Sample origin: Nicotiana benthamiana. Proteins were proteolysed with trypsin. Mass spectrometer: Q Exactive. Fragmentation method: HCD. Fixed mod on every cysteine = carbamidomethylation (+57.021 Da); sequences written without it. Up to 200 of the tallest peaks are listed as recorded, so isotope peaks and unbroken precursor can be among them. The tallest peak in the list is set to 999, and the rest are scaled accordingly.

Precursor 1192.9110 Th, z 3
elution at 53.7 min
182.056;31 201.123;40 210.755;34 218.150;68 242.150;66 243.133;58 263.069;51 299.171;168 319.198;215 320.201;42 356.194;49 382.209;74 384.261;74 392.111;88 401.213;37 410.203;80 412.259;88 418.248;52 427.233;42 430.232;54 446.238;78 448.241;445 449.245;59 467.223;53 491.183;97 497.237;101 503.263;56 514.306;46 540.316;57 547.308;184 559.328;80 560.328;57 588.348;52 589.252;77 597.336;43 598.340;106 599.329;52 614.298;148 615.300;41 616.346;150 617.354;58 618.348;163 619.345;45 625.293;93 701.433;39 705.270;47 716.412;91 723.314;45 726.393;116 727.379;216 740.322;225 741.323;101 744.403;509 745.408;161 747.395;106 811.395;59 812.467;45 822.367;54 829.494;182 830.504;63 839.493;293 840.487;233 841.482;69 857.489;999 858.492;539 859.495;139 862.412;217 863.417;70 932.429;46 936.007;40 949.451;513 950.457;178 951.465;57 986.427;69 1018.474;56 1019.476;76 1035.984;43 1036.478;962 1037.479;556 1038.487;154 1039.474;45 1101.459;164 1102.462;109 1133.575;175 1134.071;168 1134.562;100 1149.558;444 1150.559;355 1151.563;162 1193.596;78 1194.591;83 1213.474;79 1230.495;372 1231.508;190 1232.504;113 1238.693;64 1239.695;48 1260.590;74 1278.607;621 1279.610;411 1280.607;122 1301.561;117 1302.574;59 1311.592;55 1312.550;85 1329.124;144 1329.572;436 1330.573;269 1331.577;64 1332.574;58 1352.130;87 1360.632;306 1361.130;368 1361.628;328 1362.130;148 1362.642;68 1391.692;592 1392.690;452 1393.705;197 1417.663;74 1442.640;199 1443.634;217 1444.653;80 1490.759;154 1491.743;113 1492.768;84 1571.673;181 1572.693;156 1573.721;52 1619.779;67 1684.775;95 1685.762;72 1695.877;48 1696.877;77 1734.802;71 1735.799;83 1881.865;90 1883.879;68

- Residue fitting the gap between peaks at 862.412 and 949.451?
  For a gap of 87.039, the match is serine (S), with residue mass 87.032.

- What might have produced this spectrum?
  IQGIGAGFIPGNLDQDVM(+15.99)DEVIEISSDEAVETAK - near certain, 99%

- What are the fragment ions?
  201.123 y2-NH3+, 218.150 y2+, 242.150 b2+, 243.133 int. IE, 263.069 int. M(+15.99)D, 299.171 b3+, 319.198 y3+, 320.201 y3+ M+1, 356.194 int. QGIG, 382.209 int. IPGN, 384.261 a4+, 392.111 int. M(+15.99)DE, 412.259 b4+, 430.232 y4-H2O+, 448.241 y4+, 449.245 y4+ M+1, 491.183 int. VM(+15.99)DE, 497.237 int. PGNLD, 540.316 b6+, 547.308 y5+, 597.336 b7+, 618.348 y6+, 625.293 int. PGNLDQ, 716.412 a8+, 726.393 b8-H2O+, 727.379 b8-NH3+, 744.403 b8+, 745.408 b8+ M+1, 747.395 y7+, 829.494 a9+, 830.504 a9+ M+1, 857.489 b9+, 858.492 b9+ M+1, 859.495 b9+ M+2, 862.412 y8+, 863.417 y8+ M+1, 932.429 y9-NH3+, 949.451 y9+, 950.457 y9+ M+1, 951.465 y9+ M+2, 1018.474 y10-H2O+, 1036.478 y10+, 1037.479 y10+ M+1, 1038.487 y10+ M+2, 1039.474 y19-H2O++, 1149.558 y11+, 1150.559 y11+ M+1, 1151.563 y11+ M+2, 1238.693 b13+, 1239.695 b13+ M+1, 1260.590 y12-H2O+, 1278.607 y12+, 1279.610 y12+ M+1, 1280.607 y12+ M+2, 1360.632 y25++, 1361.130 y25++ M+1, 1361.628 y25++ M+2, 1362.130 y25++ M+3, 1391.692 y13+, 1392.690 y13+ M+1, 1393.705 y13+ M+2, 1490.759 y14+, 1695.877 b17+, 1696.877 b17+ M+1, 1881.865 y17+

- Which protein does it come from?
  Cysteine synthase (LOC104219371, A0A1U7W303, Nicotiana sylvestris), residues 288 to 321; it is shared, with other genes numbering 2.

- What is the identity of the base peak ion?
  The annotation at m/z 857.489 is b9+, which stands for the first 9 residues (IQGIGAGFI), charge 1+.